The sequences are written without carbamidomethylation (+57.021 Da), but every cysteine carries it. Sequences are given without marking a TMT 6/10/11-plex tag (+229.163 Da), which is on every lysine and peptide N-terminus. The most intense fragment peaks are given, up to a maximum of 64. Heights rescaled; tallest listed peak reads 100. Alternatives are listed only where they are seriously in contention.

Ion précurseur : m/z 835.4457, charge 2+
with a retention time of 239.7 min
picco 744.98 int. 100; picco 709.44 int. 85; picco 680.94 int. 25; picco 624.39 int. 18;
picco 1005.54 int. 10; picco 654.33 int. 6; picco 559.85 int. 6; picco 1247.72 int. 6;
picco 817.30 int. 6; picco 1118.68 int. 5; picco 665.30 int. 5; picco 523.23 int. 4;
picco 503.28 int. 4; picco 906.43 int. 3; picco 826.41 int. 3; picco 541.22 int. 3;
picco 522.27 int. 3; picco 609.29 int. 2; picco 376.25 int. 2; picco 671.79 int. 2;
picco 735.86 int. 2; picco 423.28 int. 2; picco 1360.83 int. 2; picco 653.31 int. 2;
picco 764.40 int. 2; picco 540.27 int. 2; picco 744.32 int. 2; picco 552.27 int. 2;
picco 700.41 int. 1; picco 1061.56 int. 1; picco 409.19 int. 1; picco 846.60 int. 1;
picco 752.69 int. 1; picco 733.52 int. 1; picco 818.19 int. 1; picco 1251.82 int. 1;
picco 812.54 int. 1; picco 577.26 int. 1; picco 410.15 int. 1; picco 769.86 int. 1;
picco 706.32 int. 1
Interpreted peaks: b7 = 1005.54, b9 = 1247.72, b8 = 1118.68, y6 = 665.30, b6 = 906.43, p-H2O++ = 826.41, b2 = 522.27, b3 = 609.29, y5 = 552.27
Best match: EYSPSLVLELGAY
Confidence: 90%
Alternative assignments: none close
PTMs: only the fixed ones; Precursor error: -2.7 ppm; Share of listed intensity explained: 12%; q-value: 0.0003; Observed mass: 1668.877 Da; Order not fixed by the main ion series: E1-Y2, P4-L6, L10-Y13

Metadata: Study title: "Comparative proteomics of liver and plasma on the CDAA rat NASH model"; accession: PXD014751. The sample was taken from Rattus norvegicus. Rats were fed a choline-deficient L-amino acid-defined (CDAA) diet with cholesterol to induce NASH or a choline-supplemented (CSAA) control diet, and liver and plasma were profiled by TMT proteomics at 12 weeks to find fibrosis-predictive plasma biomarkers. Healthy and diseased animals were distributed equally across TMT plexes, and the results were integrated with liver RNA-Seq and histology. Recorded for this sample: strain: Han Wistar (RjHan:WI); time: 12 weeks on diet; diet: CDAA and CSAA animals mixed in one TMT plex. The sample was digested using trypsin. Instrument: Orbitrap Fusion Lumos; fragmentation: CID. Fragment tolerance: 0.5 m/z.